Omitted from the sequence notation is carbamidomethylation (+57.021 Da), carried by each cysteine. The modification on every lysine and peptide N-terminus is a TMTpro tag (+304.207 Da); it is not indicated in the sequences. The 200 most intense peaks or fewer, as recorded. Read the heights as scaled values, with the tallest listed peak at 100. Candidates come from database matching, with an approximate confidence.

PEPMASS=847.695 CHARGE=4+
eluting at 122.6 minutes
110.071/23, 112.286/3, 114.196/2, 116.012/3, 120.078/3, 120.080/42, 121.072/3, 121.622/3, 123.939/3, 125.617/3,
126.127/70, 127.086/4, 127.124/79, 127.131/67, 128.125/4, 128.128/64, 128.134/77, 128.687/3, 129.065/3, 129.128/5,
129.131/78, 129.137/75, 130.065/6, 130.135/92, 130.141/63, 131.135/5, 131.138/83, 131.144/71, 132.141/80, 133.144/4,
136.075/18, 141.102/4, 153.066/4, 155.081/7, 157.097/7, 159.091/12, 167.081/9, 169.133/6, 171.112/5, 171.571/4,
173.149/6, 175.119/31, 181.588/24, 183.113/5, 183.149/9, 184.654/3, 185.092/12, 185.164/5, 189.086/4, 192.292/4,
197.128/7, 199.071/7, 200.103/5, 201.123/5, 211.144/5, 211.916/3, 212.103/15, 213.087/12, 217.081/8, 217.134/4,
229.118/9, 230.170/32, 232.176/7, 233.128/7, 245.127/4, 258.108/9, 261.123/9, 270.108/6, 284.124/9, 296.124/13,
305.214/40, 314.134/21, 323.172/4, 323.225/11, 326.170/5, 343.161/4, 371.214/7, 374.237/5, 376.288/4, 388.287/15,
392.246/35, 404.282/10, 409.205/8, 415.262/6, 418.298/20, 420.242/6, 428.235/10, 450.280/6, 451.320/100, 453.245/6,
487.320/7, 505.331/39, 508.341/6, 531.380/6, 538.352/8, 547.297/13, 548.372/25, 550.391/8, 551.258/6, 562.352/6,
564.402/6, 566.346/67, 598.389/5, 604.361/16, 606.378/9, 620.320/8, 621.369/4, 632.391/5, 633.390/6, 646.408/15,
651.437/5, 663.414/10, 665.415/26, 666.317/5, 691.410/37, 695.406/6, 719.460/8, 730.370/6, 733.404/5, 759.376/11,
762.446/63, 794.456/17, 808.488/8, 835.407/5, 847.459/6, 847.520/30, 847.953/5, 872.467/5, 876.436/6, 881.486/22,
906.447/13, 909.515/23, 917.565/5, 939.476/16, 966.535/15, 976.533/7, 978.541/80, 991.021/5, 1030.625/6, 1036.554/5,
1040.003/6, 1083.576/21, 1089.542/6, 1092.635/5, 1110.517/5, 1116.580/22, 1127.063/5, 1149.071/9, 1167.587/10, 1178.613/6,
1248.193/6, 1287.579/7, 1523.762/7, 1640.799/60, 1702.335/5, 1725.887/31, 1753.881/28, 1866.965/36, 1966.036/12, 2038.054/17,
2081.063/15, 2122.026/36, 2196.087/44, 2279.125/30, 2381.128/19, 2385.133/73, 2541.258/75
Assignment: none found

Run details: The sample was prepared from Mus musculus. Sample conditions: material: chondrocytes; extract: total protein (unenriched); fraction: 06. Digestion enzyme: trypsin. Source instrument: Orbitrap Fusion Lumos.